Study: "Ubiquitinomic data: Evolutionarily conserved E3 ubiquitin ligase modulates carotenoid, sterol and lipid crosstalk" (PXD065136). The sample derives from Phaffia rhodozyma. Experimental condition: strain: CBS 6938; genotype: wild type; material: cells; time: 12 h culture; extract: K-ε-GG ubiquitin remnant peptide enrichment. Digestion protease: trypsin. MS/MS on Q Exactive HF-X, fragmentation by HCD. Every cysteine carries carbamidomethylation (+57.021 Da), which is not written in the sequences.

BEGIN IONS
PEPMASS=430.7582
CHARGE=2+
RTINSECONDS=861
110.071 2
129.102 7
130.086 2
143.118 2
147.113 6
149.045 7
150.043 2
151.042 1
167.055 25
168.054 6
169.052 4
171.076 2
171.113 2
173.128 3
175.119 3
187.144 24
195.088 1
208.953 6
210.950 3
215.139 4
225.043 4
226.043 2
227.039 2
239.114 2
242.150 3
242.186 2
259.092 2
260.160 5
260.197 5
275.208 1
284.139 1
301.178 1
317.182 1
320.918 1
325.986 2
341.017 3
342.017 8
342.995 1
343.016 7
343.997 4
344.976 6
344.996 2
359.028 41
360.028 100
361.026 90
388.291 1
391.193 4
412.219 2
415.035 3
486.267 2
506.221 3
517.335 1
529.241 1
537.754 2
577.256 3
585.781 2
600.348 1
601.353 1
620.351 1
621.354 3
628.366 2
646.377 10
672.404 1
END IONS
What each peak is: {"y1": 147.11, "y2": 275.21, "y3": 388.29, "y4": 517.34, "y5": 646.38, "b2": 215.14, "y1-H2O": 129.10, "y1-NH3": 130.09, "y5-H2O": 628.37, "a2": 187.14}
Sequence: TIEELKK (confidence 55%) / TIEEIKK (confidence 35%)
Neutral mass: 859.502 Da